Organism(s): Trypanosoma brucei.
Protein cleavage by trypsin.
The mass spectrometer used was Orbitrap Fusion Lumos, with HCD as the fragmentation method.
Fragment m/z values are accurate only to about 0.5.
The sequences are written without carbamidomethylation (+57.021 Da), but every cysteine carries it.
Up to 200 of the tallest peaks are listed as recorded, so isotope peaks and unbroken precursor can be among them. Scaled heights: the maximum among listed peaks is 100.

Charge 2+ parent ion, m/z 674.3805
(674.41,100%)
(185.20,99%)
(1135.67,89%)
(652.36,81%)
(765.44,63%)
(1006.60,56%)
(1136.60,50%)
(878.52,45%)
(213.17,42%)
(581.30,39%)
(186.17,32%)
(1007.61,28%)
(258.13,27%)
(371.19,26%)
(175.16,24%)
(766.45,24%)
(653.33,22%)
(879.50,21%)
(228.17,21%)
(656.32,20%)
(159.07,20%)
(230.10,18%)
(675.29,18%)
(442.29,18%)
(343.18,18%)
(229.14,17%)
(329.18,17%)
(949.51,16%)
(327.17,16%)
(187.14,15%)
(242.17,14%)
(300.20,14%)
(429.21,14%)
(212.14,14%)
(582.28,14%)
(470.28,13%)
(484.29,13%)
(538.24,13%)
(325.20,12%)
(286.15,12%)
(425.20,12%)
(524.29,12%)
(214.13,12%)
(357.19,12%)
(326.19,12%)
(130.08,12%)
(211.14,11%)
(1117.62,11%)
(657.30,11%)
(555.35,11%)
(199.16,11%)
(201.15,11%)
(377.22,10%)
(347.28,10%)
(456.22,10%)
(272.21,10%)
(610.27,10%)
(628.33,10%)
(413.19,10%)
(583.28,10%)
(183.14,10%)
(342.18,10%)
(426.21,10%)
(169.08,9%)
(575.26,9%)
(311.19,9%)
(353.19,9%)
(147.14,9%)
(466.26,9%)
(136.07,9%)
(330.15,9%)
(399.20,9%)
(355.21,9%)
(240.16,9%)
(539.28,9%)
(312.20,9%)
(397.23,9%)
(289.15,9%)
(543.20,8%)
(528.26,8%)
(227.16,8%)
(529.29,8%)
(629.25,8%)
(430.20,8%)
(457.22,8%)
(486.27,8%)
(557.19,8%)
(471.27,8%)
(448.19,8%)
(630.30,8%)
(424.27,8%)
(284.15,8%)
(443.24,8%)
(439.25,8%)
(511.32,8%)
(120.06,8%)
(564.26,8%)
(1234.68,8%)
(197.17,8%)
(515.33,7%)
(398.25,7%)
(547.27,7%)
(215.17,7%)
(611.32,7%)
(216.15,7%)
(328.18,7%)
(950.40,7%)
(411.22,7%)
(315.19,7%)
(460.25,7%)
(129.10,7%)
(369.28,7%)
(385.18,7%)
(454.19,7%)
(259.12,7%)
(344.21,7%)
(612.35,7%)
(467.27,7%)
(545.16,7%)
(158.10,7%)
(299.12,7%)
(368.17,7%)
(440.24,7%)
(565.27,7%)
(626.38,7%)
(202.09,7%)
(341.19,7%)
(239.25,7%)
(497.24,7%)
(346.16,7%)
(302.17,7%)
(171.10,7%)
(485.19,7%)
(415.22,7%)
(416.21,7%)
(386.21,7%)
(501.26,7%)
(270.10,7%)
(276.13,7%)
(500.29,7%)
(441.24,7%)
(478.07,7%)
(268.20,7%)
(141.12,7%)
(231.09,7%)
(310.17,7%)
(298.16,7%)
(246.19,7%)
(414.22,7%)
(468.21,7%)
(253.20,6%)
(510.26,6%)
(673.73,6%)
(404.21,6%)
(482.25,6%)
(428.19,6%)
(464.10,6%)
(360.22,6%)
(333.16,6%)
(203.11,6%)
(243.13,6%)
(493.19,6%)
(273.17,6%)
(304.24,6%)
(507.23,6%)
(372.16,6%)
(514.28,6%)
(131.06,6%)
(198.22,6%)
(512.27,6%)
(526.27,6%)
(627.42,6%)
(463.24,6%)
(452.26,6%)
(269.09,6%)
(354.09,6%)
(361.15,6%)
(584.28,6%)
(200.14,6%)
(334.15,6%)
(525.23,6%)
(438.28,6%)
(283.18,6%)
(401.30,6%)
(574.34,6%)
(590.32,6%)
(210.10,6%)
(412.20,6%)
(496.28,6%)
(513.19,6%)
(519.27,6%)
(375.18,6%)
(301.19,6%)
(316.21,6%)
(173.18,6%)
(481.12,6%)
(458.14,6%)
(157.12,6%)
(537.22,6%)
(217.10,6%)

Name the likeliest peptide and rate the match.
1) LVEGALIAGFAMR | 0.99

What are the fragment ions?
175.16 -> y1 +R, 377.22 -> y3 +AM, 524.29 -> y4 +F, 581.30 -> y5 +G, 652.36 -> y6 +A, 765.44 -> y7 +I, 878.52 -> y8 +L, 949.51 -> y9 +A, 1006.60 -> y10 +G, 1135.67 -> y11 +E, 1234.68 -> y12 +V, 213.17 -> b2 +LV, 342.18 -> b3 +E, 399.20 -> b4 +G, 470.28 -> b5 +A, 157.12 -> y1-H2O, 158.10 -> y1-NH3, 289.15 -> y2-NH3, 360.22 -> y3-NH3, 507.23 -> y4-NH3, 564.26 -> y5-NH3, 1117.62 -> y11-H2O, 452.26 -> b5-H2O, 185.20 -> a2, 371.19 -> a4, 442.29 -> a5, 120.06 -> F immonium, 582.28 -> y5 isotope, 653.33 -> y6 isotope, 766.45 -> y7 isotope, 879.50 -> y8 isotope, 950.40 -> y9 isotope, 1007.61 -> y10 isotope, 1136.60 -> y11 isotope

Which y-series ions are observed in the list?
y1, y3, y4, y5, y6, y7, y8, y9, y10, y11 and y12.

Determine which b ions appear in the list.
b2, b3, b4 and b5.